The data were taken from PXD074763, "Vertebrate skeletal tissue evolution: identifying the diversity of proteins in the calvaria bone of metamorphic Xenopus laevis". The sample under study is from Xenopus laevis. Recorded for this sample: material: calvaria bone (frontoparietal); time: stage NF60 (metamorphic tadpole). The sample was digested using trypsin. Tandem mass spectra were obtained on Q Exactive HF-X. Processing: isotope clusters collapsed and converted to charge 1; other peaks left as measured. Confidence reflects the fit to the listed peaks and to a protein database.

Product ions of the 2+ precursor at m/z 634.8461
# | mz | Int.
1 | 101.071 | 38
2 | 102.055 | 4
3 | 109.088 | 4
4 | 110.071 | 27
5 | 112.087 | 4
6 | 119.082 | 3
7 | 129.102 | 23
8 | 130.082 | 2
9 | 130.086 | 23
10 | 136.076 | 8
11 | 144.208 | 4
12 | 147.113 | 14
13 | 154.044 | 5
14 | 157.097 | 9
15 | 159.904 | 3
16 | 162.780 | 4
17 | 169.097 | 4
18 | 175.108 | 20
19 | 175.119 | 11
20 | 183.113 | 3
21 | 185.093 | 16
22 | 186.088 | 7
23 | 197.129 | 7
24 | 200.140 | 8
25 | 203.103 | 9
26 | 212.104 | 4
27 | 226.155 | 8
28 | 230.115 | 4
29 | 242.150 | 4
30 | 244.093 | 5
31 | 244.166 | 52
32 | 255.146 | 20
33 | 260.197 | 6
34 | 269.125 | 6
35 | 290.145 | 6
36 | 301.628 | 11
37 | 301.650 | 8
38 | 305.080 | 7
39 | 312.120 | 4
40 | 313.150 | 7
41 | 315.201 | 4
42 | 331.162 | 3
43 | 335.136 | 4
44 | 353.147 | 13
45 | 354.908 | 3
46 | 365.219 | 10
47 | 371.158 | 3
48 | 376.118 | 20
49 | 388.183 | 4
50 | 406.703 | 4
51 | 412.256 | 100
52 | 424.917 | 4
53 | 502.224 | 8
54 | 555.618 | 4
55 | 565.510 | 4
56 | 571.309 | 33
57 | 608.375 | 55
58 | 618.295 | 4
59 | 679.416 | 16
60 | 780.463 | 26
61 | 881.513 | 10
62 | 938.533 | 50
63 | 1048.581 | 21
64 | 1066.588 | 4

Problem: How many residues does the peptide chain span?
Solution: 13 residues.

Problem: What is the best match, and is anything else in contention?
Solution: TTQGTTAPVPAPK (99%)

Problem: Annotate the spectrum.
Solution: {"412.256": "y4", "608.375": "y6", "244.166": "y2", "938.533": "y10", "101.071": "imm. Q", "780.463": "y8", "130.086": "y1-NH3", "129.102": "y1-H2O", "1048.581": "y11-H2O", "175.108": "a2", "185.093": "b2-H2O", "679.416": "y7", "147.113": "y1", "881.513": "y9", "365.219": "APVP internal", "203.103": "b2", "226.155": "y2-H2O", "197.129": "PV internal", "186.088": "QG internal", "313.150": "b3-H2O", "169.097": "AP internal", "315.201": "y3", "212.104": "TQ-H2O internal", "1066.588": "y11", "388.183": "b4", "230.115": "TQ internal", "331.162": "b3", "371.158": "b4-NH3"}

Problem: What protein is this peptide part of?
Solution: Collagen alpha-1(XII) chain (col12a1.L, A0A8J1KP05), residues 1650 to 1662; the same sequence is also encoded elsewhere (other genes: 2).

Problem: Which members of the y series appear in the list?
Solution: y1, y2, y3, y4, y6, y7, y8, y9, y10 and y11.

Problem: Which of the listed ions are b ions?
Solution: b2, b3 and b4.

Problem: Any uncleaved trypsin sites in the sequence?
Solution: No site was missed.